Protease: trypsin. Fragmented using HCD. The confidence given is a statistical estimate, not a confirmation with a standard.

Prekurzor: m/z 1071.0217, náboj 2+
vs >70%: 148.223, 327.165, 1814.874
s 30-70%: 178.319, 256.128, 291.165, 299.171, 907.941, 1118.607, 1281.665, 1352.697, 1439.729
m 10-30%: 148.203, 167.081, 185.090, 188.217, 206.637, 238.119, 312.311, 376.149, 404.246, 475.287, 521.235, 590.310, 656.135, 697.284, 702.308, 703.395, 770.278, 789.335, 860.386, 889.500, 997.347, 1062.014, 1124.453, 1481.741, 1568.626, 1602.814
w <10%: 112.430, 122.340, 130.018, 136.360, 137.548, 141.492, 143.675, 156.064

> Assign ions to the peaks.
y17: 1814.874
b4: 327.165
b3: 256.128
y12: 1281.665
y14: 1439.729
y17++: 907.941
y11: 1118.607
y3: 291.165
y13: 1352.697
a4: 299.171
y7: 703.395
p-H2O++: 1062.014
y15: 1602.814
b3-H2O: 238.119
b8: 789.335
internal-PDYSAY: 697.284
y4: 404.246
y5: 475.287
b7: 702.308
y9: 889.500
b9: 860.386
y6: 590.310
b2: 185.090
b6-H2O: 521.235
internal-PDY: 376.149
b2-H2O: 167.081

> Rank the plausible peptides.
PSAAPDYSAYTQSVIDAIGSK
Match confidence: firm

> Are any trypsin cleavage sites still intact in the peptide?
No.